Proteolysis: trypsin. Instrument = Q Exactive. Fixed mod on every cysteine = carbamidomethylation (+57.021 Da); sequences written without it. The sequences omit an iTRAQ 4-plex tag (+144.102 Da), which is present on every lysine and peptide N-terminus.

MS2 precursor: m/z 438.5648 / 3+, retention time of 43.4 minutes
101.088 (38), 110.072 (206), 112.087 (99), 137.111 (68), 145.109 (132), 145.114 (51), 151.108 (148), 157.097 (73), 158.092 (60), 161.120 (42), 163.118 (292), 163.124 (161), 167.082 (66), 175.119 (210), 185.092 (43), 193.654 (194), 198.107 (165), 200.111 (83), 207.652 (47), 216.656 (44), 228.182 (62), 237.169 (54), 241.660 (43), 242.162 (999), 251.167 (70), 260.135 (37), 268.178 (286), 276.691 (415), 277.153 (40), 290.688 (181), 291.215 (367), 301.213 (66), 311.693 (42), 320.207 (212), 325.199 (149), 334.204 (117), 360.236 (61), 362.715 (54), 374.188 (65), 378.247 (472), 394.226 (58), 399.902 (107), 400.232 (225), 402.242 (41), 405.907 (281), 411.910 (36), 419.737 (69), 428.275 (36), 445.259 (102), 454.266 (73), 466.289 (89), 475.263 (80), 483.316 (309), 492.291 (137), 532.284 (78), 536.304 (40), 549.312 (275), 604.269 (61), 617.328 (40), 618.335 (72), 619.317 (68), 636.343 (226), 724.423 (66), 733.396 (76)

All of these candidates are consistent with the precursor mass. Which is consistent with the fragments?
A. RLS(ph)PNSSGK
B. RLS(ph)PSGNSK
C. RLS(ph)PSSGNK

Option: B; peptide: RLS(ph)PSGNSK. Matched ions (b and y): 6 for A, 9 for B and 7 for C.

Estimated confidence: secure
Assigned peaks: imm R-NH3 at 112.087, whole tag at 145.109, b1²⁺ at 151.108, internal PS-CO at 157.097, internal PS-H2O at 167.082, internal PS at 185.092, b2²⁺ at 207.652, b3-H3PO4²⁺ at 242.162, b4-H3PO4²⁺ at 290.688, y1 at 291.215, b1 at 301.213, b5-H3PO4²⁺ at 334.204, y2-H2O at 360.236, b6-H3PO4²⁺ at 362.715, b5-H2O²⁺ at 374.188, y2 at 378.247, parent-H3PO4³⁺ at 405.907, b7-H3PO4²⁺ at 419.737, y3-NH3 at 475.263, b3-H3PO4 at 483.316, y3 at 492.291, y4-NH3 at 532.284, y4 at 549.312, y5-H2O at 618.335, y5-NH3 at 619.317, y5 at 636.343, b6-H3PO4 at 724.423, y6 at 733.396